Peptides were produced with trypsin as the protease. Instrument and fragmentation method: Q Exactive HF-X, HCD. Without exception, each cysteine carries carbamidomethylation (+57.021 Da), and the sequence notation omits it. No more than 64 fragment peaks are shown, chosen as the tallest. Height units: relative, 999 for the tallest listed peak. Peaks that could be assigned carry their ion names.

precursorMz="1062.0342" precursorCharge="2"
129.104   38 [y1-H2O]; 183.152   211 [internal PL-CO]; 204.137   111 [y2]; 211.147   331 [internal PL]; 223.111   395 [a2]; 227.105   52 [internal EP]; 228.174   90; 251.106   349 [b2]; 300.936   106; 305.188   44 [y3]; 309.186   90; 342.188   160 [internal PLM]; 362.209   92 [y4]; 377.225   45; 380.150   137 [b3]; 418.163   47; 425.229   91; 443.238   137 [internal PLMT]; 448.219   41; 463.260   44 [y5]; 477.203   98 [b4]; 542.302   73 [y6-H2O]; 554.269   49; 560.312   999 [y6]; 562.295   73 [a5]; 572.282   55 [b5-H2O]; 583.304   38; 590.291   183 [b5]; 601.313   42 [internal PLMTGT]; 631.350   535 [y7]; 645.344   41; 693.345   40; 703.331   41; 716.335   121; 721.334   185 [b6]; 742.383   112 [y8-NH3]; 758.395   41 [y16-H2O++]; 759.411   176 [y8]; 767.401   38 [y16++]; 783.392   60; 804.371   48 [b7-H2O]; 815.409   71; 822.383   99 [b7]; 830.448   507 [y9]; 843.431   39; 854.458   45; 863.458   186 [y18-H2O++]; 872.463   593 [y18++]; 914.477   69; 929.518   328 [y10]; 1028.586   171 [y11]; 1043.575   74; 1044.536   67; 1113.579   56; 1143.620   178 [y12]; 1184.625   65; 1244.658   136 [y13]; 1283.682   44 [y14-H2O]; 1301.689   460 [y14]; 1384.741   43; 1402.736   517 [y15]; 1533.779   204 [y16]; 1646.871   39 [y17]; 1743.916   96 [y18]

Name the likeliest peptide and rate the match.
SYEPLMTGTDVVAQAPTGTGK
Confidence in the match: 0.99

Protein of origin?
ATP-dependent helicase (BTBSAS_10292, A0A1D2L254, Brochothrix thermosphacta), residues 29 to 49.